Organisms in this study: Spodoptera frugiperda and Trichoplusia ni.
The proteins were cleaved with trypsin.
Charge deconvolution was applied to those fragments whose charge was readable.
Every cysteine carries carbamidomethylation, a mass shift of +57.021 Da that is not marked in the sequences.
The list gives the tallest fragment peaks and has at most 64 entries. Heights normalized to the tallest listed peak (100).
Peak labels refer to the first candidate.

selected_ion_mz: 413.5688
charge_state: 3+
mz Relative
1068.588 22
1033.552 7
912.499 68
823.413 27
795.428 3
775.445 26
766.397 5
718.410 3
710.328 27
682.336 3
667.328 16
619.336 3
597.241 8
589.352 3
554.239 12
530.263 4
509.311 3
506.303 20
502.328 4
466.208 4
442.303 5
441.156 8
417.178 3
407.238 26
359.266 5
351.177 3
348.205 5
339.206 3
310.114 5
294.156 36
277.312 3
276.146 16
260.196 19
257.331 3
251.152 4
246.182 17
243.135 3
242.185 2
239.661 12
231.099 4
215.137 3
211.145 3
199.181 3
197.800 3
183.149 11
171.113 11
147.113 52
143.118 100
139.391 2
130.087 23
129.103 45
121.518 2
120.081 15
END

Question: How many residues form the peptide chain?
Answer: Number of residues: 12.

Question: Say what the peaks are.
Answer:
- y1-H2O+, 129.10
- y1-NH3+, 130.09
- a2+, 143.12
- y1+, 147.11
- b2+, 171.11
- y2+, 246.18
- int. GVH, 294.16
- int. HGD, 310.11
- int. GVHG, 351.18
- y3+, 359.27
- int. LGVH, 407.24
- int. GDML, 417.18
- int. HGDM, 441.16
- y7+, 775.45
- y8+, 912.50
- y10+, 1068.59

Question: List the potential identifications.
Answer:
1. GLGVHGDMLLVK 99%